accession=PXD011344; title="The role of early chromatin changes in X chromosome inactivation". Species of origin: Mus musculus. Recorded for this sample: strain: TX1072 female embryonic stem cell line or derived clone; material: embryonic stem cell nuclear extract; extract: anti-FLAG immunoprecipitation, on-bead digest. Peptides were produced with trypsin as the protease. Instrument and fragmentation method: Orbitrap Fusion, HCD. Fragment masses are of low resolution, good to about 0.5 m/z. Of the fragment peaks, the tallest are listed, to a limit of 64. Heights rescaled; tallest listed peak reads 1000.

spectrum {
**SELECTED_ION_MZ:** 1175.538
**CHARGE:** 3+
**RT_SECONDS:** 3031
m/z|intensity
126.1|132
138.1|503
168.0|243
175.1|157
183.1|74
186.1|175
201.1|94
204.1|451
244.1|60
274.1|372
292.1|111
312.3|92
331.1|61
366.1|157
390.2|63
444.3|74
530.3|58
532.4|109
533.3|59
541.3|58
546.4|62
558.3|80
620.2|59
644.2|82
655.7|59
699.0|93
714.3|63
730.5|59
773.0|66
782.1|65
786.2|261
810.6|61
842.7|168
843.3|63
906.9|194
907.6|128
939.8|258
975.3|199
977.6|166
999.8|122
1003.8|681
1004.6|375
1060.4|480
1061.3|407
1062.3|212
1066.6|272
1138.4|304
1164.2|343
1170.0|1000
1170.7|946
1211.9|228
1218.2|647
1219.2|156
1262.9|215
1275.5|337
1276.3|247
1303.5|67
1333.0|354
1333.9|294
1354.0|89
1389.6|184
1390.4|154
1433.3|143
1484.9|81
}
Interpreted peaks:
y1 +R 175.1
y3 +SK 390.2
y8 977.6
y10^2 +FN 620.2
y11^2 +A 655.7
y12^2 +S 699.0
y14^2 +SS 786.2
y15^2 +L 842.7
y17^2 +GH 939.8
y18^2 +A 975.3
y19^2 +G 1003.8
y20^2 +I 1060.4
y23^2 +DWE 1275.5
y24^2 +D 1333.0
b2 +LS 201.1
b4 +EN 444.3
b5 +N 558.3
b6^2 +C 331.1
b2-H2O 183.1
b3-H2O 312.3
b5-NH3 541.3
b6-NH3 644.2
b8-H2O 843.3
a5 530.3
b12-NH3 or y25^2 1389.6
Candidates, best first:
- LSENNCSLDDWEIGAGHLSSSAFNSEKNESKR (confidence 99%)
Mods: none
Bond coverage: 18 of 31
Protein: LIM domain and actin-binding protein 1 (Lima1, Q9ERG0)
Order not shown by the fragments: L1-S2, E3-N4, S7-L8, D10-E12, G16-H17, F23-N24, S25-E29, S30-K31